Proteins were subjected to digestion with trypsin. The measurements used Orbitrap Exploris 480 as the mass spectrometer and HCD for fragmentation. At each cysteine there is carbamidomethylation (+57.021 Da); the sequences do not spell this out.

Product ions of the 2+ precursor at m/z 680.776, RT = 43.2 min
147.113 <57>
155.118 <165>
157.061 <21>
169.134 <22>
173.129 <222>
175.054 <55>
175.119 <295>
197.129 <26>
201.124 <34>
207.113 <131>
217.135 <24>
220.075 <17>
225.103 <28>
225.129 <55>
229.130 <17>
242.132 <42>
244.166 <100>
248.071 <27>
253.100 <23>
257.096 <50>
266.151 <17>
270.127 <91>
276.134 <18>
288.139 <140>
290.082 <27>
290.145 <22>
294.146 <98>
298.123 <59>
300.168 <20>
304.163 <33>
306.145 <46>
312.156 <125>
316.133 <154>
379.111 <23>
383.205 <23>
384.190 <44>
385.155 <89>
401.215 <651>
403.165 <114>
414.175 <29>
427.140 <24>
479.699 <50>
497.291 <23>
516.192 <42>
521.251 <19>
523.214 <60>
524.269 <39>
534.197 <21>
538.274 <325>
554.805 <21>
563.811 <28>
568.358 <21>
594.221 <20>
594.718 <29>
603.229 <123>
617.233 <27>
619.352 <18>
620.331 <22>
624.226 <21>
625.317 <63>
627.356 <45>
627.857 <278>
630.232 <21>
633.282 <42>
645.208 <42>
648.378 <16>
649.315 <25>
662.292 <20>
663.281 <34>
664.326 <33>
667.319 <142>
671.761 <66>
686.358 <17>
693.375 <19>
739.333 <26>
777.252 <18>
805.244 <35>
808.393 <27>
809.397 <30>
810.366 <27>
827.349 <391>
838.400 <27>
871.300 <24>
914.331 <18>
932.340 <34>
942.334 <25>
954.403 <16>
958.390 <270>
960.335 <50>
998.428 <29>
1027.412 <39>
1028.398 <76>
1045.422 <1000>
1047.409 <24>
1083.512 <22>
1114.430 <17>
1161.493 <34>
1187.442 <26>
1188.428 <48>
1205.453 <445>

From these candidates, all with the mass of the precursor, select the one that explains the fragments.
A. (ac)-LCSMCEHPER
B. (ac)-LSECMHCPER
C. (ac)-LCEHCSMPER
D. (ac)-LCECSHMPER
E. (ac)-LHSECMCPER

Answer A: (ac)-LCSMCEHPER. Matched b and y ions by option: 16 for A, 6 for B, 9 for C, 9 for D and 6 for E.

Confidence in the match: very likely
Fragment assignments: 175.119 y1 | 220.075 internal CS-28 | 248.071 internal CS | 288.139 a2 | 290.082 internal CE | 298.123 b2-18 | 304.163 y2 | 316.133 b2 | 379.111 internal CSM | 383.205 y3-18 | 384.190 y3-17 | 385.155 b3-18 | 401.215 y3 | 403.165 b3 | 414.175 y6^2 | 427.140 internal CEH | 479.699 y7^2 | 516.192 b4-18 | 521.251 y4-17 | 523.214 y8^2 | 538.274 y4 | 594.221 y9-18^2 | 594.718 y9-17^2 | 603.229 y9^2 | 667.319 y5 | 827.349 y6 | 932.340 a7 | 942.334 b7-18 | 958.390 y7 | 960.335 b7 | 1027.412 y8-18 | 1028.398 y8-17 | 1045.422 y8 | 1187.442 y9-18 | 1188.428 y9-17 | 1205.453 y9